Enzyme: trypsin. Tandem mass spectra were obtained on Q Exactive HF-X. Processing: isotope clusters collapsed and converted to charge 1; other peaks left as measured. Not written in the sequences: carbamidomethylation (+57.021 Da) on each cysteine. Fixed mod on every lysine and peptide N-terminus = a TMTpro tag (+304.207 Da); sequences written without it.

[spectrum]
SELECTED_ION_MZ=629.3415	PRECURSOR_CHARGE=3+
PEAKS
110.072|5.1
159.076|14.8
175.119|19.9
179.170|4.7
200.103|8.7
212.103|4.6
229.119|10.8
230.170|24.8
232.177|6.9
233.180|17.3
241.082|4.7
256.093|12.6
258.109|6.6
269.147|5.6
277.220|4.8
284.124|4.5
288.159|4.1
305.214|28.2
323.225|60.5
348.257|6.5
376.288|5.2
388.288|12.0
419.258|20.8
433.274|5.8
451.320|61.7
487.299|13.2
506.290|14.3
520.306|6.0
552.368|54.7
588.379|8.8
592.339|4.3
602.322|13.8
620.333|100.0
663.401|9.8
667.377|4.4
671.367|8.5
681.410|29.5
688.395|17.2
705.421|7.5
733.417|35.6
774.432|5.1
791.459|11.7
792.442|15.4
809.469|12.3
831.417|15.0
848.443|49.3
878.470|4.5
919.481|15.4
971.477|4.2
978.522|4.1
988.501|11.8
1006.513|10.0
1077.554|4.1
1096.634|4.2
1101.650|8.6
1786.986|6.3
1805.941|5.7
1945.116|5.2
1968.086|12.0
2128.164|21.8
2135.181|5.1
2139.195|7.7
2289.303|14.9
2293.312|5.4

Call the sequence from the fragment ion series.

Given a precursor m/z of 629.3415 and a charge of 3+, the neutral mass equals 1885.003 Da.

y series, C-terminal end first, starting from the mass of water plus a proton (19.018):
y1 451.320: +432.302 = K(+304.21)
y2 552.368: +101.048 = T
y3 681.410: +129.042 = E
y4 809.469: +128.059 = Q
Delta mass, final y ion to intact peptide (MH+): 1076.54 = an unread stretch

The b series goes from the N-terminus, and its starting value is a proton (1.007):
b1 419.258: +418.251 = N with the terminal +304.21
b2 506.290: +87.032 = S
b3 620.333: +114.043 = N
b4 733.417: +113.084 = L/I
b5 848.443: +115.026 = D
b6 919.481: +71.038 = A
b7 1006.513: +87.032 = S
b8 1077.554: +71.041 = A

Matched peptide: NSNIDASAQETK. Calculated mass: 1885.004 Da. These steps cannot tell L from I.

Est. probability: 0.99
Matched peaks: 451.320 y1; 552.368 y2; 681.410 y3; 809.469 y4; 419.258 b1; 506.290 b2; 620.333 b3; 733.417 b4; 848.443 b5; 919.481 b6; 1006.513 b7; 1077.554 b8; 663.401 y3-H2O; 791.459 y4-H2O; 792.442 y4-NH3; 602.322 b3-H2O; 831.417 b5-NH3; 988.501 b7-H2O; 592.339 a3; 705.421 a4; 978.522 a7; 159.076 internal-AS; 200.103 internal-AQ; 229.119 internal-ID; 258.109 internal-QE; 305.214 cleaved tag